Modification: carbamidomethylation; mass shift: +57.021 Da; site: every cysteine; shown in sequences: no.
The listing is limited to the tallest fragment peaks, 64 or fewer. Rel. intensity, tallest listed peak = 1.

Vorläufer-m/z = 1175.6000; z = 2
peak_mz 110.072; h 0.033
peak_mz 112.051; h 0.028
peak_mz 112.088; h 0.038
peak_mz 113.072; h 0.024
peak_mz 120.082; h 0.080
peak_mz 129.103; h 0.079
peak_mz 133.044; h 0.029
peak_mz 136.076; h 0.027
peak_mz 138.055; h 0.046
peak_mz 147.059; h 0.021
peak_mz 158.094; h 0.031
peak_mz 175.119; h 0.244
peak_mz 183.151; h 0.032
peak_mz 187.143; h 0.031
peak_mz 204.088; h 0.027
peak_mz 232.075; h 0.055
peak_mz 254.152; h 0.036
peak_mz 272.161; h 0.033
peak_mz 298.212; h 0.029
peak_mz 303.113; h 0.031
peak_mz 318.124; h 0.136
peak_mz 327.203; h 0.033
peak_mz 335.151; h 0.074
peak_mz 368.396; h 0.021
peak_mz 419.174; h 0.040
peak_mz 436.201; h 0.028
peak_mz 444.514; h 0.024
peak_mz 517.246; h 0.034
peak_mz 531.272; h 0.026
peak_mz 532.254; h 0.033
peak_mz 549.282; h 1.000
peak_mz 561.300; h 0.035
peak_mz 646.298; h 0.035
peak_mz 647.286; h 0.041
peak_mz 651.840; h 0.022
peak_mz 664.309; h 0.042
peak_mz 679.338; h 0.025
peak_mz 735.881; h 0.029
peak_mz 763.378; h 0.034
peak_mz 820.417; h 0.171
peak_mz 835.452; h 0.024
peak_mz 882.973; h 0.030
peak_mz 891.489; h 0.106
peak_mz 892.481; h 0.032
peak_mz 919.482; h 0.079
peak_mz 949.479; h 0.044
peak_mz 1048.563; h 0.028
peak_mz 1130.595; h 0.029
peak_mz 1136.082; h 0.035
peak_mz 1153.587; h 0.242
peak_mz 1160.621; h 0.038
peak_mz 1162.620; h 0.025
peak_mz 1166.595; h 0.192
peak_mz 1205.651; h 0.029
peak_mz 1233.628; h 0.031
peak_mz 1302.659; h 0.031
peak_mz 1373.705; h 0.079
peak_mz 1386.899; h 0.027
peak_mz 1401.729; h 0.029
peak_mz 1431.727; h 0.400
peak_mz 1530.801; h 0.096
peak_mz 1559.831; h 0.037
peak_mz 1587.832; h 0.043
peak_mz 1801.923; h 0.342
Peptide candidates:
* [+43.0058]-LTGMAFRVPTANVSVVDLTCR (0.99)
Chemical formula: C100H168N30O31S2 | Bonds covered: 12 of 20 | Protein match: Glyceraldehyde-3-phosphate dehydrogenase (GAPDH, P04406) | Position in protein: 228-248 | Neutral mass: 2349.185 Da
Peak identities:
- 175.12: y(1)
- 335.15: y(2)
- 436.20: y(3)
- 549.28: y(4)
- 763.38: y(6)
- 949.48: y(8)
- 1048.56: y(9)
- 1233.63: y(11)
- 1431.73: y(13)
- 1530.80: y(14)
- 517.25: b(5)
- 664.31: b(6)
- 820.42: b(7)
- 919.48: b(8)
- 1302.66: b(12)
- 651.84: b(12)(2+)
- 1401.73: b(13)
- 1587.83: b(15)
- 1801.92: b(17)
- 158.09: y(1)-NH3
- 318.12: y(2)-NH3
- 419.17: y(3)-NH3
- 531.27: y(4)-H2O
- 532.25: y(4)-NH3
- 647.29: y(5)-NH3
- 646.30: b(6)-H2O
- 735.88: b(14)-H2O(2+)
- 835.45: b(16)-NH3(2+)
- 129.10: a(1)
- 891.49: a(8)
- 1559.83: a(15)
- 1166.60: p-H2O(2+)
- 112.09: R-NH3 immonium
- 120.08: F immonium
- 133.04: C(cam) immonium

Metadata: Sample species: Homo sapiens. Sample conditions: material: peripheral blood mononuclear cells; treatment: inflammatory stimulation; extract: cytoplasmic protein fraction; method: Q Exactive, shotgun LC-MS/MS. Proteolysis was carried out with trypsin. Peptide fragmentation: HCD.